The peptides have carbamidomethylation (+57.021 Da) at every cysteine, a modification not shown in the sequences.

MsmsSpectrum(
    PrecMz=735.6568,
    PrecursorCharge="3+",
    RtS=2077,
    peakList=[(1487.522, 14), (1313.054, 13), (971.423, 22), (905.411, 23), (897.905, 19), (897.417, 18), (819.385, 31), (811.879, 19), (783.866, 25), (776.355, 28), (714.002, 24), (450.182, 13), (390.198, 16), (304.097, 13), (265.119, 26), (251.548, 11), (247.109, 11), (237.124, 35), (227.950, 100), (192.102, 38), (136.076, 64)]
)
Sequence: YTMGDAPDFDRSQW[Dioxidation]LNEK
Confidence: 0.35
Other contenders: none in contention
Neutral mass: 2203.949 Da
Labelled peaks: 136.076 -> Imm-Y, 237.124 -> a2, 247.109 -> b2-H2O, 265.119 -> b2, 304.097 -> int MGD, 390.198 -> y3, 783.866 -> y12^2, 819.385 -> y13^2, 905.411 -> y15^2

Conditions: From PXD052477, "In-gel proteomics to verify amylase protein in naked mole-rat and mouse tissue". The study's record names Mus musculus and Heterocephalus glaber. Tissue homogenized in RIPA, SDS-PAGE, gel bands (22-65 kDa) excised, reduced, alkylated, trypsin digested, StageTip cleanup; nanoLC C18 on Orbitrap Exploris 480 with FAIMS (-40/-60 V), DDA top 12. Conditions of this sample: extract: in-gel tryptic digest. For digestion, trypsin was used. Fragmentation: HCD; instrument: Orbitrap Exploris 480.